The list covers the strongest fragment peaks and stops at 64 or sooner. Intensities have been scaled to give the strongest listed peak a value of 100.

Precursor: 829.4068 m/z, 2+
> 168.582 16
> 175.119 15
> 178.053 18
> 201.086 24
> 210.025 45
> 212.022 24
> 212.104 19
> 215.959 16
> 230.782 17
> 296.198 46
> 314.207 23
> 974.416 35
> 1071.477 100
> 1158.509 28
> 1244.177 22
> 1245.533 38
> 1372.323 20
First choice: LSIVSSPPGEGEDTNR
Estimated confidence: high, 90%
Mods: none
Calculated mass: 1656.7955 Da
Precursor error: +2.1 ppm
Intensity explained: 56%
Bonds covered: 6 of 15
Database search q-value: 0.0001
Protein: Uncharacterized protein (LtaPh_1912651, A0A640KEC3)
Location: 407-422
Species: Leishmania tarentolae
Measured neutral mass: 1656.799 Da
Order not shown by the fragments: L1-I3, P8-N15
Fragment matches:
| m/z | ion |
|---|---|
| 1071.477 | y10 |
| 296.198 | b3-H2O |
| 1245.533 | y12 |
| 974.416 | y9 |
| 1158.509 | y11 |
| 314.207 | b3 |
| 175.119 | y1 |

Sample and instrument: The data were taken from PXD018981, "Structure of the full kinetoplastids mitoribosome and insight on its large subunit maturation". The study's record names Leishmania tarentolae and Trypanosoma cruzi cruzi. Peptides were generated by digestion with trypsin. MS/MS on Q Exactive, fragmentation by HCD.